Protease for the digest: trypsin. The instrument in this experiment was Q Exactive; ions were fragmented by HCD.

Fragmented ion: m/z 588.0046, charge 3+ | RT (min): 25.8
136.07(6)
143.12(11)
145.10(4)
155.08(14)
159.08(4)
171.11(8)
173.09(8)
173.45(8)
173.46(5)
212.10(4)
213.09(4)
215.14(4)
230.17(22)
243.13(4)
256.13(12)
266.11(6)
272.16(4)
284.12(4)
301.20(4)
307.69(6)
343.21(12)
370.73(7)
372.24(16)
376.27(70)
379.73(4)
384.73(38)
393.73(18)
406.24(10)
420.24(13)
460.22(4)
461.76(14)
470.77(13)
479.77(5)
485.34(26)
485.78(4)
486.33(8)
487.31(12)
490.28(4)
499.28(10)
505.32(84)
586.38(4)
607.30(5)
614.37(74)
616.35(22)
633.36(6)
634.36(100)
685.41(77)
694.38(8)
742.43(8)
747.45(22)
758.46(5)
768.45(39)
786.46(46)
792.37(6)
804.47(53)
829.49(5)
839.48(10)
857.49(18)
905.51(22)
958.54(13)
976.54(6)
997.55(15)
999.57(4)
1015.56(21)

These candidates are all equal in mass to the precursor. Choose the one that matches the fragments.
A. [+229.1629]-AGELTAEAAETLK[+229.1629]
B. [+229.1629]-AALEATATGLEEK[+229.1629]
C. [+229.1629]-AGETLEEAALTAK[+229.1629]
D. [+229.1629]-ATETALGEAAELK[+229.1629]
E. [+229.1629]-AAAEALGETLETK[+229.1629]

Choice B ([+229.1629]-AALEATATGLEEK[+229.1629]). Totals of matched b and y ions: 2 for A, 15 for B, 2 for C, 3 for D and 3 for E.

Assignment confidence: 0.99
Identified fragments:
- 143.12: int. GL-CO
- 145.10: int. AT-CO
- 155.08: int. AT-H2O
- 159.08: int. TG
- 171.11: int. GL
- 173.09: int. AT
- 215.14: int. LE-CO
- 230.17: whole tag
- 243.13: int. LE
- 272.16: int. TGL
- 301.20: b1
- 372.24: b2
- 376.27: y1
- 393.73: y5-H2O++
- 479.77: y7-H2O++
- 487.31: y2-H2O
- 505.32: y2
- 586.38: a4
- 614.37: b4
- 616.35: y3-H2O
- 634.36: y3
- 685.41: b5
- 747.45: y4
- 758.46: a6
- 768.45: b6-H2O
- 786.46: b6
- 804.47: y5
- 829.49: a7
- 839.48: b7-H2O
- 857.49: b7
- 905.51: y6
- 958.54: b8
- 976.54: y7
- 997.55: b9-H2O
- 1015.56: b9